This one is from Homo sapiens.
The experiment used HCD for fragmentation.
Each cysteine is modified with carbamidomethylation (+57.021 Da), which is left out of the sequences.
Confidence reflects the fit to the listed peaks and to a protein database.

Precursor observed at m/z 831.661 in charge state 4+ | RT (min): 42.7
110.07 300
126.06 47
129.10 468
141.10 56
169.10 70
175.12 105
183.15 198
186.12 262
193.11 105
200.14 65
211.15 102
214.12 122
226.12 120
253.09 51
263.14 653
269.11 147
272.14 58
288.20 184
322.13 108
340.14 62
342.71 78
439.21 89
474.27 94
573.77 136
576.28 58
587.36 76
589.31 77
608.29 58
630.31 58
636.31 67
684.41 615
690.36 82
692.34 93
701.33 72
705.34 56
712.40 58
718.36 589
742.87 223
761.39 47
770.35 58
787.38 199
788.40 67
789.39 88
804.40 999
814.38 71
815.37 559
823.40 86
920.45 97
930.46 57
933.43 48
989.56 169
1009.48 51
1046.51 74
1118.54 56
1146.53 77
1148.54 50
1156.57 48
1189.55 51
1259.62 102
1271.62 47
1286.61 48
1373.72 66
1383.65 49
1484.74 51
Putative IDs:
1) NVASDANHSLHLPQPPPPPPKTEDHDTPAPF: 0.60
2) other: 0.40
Observed mass: 3322.615 Da
Peaks accounted for:
- imm. H, 110.07
- a(2), 186.12
- b(2), 214.12
- y(2), 263.14
- b(11)++, 573.77
- b(12)++, 630.31
- b(14)++, 742.87
- y(15)++, 823.40
- y(17)++, 920.45
- b(10), 1009.48
- a(11), 1118.54
- b(11), 1146.53
- b(12), 1259.62
- b(14), 1484.74